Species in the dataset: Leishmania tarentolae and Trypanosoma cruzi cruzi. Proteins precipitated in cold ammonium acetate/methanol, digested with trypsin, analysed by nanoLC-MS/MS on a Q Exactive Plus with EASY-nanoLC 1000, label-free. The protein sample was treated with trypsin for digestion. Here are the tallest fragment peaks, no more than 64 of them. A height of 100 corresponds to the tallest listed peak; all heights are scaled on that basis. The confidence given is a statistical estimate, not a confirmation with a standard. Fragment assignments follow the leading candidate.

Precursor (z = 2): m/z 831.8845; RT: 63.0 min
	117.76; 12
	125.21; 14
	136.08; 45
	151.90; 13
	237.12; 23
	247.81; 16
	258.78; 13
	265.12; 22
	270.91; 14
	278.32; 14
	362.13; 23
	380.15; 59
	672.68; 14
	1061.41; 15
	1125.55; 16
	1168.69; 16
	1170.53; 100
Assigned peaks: 1170.53 y10+, 380.15 b3+, 136.08 immonium Y, 237.12 a2+, 362.13 b3-H2O+, 265.12 b2+
Best candidate: YTDIPETSTDEVHR (uncertain, 60%); or another sequence or form (uncertain, 40%)